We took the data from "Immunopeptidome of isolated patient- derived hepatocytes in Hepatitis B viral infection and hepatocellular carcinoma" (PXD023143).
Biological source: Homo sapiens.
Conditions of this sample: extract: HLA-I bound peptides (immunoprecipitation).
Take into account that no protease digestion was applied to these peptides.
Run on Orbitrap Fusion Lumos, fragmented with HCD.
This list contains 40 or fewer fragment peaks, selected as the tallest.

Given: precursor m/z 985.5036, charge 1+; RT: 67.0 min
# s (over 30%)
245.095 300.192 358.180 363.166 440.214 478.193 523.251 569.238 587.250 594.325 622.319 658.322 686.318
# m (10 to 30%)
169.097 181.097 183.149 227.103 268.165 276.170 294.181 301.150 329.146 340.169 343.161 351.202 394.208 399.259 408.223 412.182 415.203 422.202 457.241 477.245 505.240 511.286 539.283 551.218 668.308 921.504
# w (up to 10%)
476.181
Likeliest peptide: M[+15.9949]PIGGDVPAL (secure, 99%)
Monoisotopic mass: 984.4950 Da | Mass error: +1.3 ppm | Share of listed intensity explained: 70% | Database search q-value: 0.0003 | Protein match: Utrophin (UTRN, P46939) | Residues: 2586-2595 | Organism: Homo sapiens | Precursor neutral mass: 984.496 Da
Matched peaks:
- 181.097: b2-CH4SO
- 245.095: b2
- 268.165: int. PIG
- 294.181: b3-CH4SO
- 300.192: y3
- 329.146: int. GGDV
- 343.161: int. IGGD
- 351.202: b4-CH4SO
- 358.180: b3
- 399.259: y4
- 408.223: b5-CH4SO
- 415.203: b4
- 440.214: int. PIGGD
- 523.251: b6-CH4SO
- 539.283: int. PIGGDV
- 569.238: b6-H2O
- 587.250: b6
- 622.319: b7-CH4SO
- 658.322: a7
- 668.308: b7-H2O
- 686.318: b7
- 921.504: precursor-CH4SO